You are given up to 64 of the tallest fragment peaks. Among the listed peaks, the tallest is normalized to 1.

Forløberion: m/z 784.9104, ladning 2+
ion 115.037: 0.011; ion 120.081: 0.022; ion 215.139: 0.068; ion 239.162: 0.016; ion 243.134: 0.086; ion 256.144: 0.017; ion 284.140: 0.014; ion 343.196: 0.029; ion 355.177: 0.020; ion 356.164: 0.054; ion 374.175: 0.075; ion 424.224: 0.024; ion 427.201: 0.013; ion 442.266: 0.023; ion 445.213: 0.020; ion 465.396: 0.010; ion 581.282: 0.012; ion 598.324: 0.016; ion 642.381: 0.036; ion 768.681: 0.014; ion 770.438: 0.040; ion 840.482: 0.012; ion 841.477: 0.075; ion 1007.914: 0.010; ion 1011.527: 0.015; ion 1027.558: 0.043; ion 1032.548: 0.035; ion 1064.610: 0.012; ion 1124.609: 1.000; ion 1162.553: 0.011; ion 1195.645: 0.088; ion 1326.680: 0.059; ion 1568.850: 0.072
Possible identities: {"EIMAPWAQTVVTGR[+10.0083]": 0.99}
Formula: C63[13C]6H111N15[15N]4O20S | Theoretical neutral mass: 1567.8056 Da | Mass error: +0.4 ppm | Explained intensity: 87% | Bond coverage: 9 of 13 | Source protein: Acetyl-CoA carboxylase 2 (ACACB, O00763) | Protein's organism: Homo sapiens | Observed mass: 1567.806 Da | Order not shown by the fragments: E1-I2, T9-V10, T12-R14
Annotated peaks:
mz,ion
215.14,a2
243.13,b2
256.14,internal PW-CO
284.14,internal PW
343.20,y3
355.18,internal APW
356.16,b3-H2O
374.18,b3
427.20,b4-H2O
442.27,y4
445.21,b4
598.32,y11²⁺
642.38,y6
770.44,y7
841.48,y8
1027.56,y9
1124.61,y10
1195.65,y11
1326.68,y12

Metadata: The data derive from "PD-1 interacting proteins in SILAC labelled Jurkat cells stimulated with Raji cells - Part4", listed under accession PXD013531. In terms of species, the sample is from Homo sapiens. Sample conditions: strain: Jurkat T cells with heavy-labelled Raji B cells; material: PD-1-OST affinity-purified complexes from cell lysate; extract: Strep-Tactin affinity purification. Digestion: trypsin. Source instrument: Orbitrap Fusion Lumos. Fragment peaks have been charge-reduced to 1+ wherever their charge could be determined.